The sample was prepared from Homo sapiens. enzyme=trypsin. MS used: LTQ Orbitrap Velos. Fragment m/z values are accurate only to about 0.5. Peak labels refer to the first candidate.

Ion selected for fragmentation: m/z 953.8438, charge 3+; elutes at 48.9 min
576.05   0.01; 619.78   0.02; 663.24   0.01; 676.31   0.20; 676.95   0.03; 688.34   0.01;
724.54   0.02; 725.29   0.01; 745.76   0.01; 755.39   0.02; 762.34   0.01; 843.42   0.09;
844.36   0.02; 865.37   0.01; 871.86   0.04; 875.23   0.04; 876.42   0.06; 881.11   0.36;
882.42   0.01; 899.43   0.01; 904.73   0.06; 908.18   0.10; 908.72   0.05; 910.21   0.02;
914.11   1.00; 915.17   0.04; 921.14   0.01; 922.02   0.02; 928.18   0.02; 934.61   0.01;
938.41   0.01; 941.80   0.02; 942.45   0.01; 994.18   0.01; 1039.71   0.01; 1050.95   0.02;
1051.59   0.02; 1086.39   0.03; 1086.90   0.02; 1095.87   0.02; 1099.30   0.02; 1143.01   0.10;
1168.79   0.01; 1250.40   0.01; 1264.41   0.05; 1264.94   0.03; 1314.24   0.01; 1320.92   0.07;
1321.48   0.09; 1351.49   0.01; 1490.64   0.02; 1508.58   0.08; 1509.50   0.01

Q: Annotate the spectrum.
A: b11++ = 619.78 | b12++ = 676.31 | b20++ = 1086.90 | b21++ = 1143.01 | b23++ = 1264.94 | b23+++ = 843.42 | b24++ = 1321.48 | b24+++ = 881.11 | b25+++ = 914.11 | b25-H2O+++ = 908.18

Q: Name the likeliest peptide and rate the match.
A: SGNTFRPEVHLLPPPSEELALNELVT (prob. 99%)

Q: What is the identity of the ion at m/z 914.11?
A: At m/z 914.11: b25+++, corresponding to the first 25 residues (SGNTFRPEVHLLPPPSEELALNELV), charge 3+.

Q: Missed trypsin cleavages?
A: None.

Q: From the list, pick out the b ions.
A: b11, b12, b20, b21, b23, b24 and b25.